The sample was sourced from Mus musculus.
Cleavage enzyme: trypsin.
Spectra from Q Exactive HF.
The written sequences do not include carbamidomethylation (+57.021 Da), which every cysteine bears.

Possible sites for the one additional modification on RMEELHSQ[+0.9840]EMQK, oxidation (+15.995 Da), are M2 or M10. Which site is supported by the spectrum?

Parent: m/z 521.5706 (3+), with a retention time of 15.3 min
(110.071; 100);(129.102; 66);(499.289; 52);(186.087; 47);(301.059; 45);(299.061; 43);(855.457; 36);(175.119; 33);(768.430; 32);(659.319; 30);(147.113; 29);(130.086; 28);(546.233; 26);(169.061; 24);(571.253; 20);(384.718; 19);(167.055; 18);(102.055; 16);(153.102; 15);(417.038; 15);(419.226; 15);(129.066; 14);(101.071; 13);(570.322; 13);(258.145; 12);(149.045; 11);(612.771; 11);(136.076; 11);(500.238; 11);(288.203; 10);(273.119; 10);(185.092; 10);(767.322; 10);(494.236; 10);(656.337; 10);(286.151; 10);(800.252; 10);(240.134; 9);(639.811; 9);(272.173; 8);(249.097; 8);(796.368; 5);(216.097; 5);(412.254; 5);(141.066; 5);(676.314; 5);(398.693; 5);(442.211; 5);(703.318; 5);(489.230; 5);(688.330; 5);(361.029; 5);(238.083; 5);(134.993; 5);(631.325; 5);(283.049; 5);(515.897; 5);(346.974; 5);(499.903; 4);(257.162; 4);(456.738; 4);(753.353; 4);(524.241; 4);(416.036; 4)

The site is M10, that is, RMEELHSQ[+0.9840]EM[+15.9949]QK. Modification at M10 explains b4 at 546.233, b9++ at 571.253 and b5 at 659.319; modification at M2 does not.

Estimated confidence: highly likely
Fragment assignments: 101.07 (immonium Q) | 102.06 (immonium E) | 110.07 (immonium H) | 129.10 (y1-H2O) | 130.09 (y1-NH3) | 147.11 (y1) | 257.16 (y2-H2O) | 258.15 (y2-NH3) | 398.69 (b6++) | 442.21 (b7++) | 500.24 (y8-H2O++) | 515.90 (precursor-NH3+++) | 546.23 (b4) | 571.25 (b9++) | 631.33 (a5) | 659.32 (b5) | 767.32 (y6) | 796.37 (b6)